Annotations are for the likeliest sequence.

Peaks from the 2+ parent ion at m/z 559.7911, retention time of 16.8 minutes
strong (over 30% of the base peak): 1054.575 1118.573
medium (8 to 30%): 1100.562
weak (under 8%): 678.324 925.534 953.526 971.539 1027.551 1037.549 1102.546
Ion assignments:
ion	m/z
b8	953.53
a8	925.53
precursor	1118.57
ID: REAQVNVRM[+15.9949]
Confidence in the match: 60%
Measured neutral mass: 1117.568 Da

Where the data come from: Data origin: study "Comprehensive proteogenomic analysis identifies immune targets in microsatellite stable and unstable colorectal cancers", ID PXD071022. The sample was prepared from Homo sapiens. Experimental condition: material: primary tumor tissue (colon); clinical group: colorectal adenocarcinoma; extract: HLA class I peptides (W6/32 immunoprecipitation). Was there a digestion step? No, the peptides were measured without protease treatment. The mass spectrometer used for acquisition was Orbitrap Ascend.